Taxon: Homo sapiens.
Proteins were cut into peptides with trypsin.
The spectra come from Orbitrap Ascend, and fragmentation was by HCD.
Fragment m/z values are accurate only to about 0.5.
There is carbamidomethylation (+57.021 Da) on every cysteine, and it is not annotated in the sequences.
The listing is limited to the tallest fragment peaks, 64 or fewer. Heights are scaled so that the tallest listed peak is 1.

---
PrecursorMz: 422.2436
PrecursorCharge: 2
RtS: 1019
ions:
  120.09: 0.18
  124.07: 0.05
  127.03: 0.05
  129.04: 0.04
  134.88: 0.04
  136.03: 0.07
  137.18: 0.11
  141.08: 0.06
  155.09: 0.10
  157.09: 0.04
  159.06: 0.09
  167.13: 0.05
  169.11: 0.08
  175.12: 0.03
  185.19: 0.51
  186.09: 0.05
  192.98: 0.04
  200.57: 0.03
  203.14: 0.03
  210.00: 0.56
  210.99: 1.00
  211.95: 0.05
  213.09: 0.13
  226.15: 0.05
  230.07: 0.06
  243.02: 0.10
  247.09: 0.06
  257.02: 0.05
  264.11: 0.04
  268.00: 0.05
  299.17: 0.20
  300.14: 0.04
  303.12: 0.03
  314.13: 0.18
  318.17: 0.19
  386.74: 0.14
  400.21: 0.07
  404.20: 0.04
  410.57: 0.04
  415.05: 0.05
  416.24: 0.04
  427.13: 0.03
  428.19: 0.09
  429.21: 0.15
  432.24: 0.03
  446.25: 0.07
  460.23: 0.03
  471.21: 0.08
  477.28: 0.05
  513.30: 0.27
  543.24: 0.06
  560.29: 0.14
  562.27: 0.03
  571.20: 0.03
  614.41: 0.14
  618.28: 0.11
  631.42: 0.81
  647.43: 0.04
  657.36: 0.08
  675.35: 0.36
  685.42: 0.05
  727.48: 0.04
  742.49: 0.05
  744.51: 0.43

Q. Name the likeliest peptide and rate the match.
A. VLANQYK[Label:13C(6)15N(2)], 99%

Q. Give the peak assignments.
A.
* 136.03 = immonium Y
* 137.18 = y1-H2O
* 155.09 = y1
* 185.19 = a2
* 213.09 = b2
* 318.17 = y2
* 428.19 = y3-H2O
* 429.21 = y3-NH3
* 446.25 = y3
* 543.24 = y4-NH3
* 560.29 = y4
* 631.42 = y5
* 727.48 = y6-NH3
* 744.51 = y6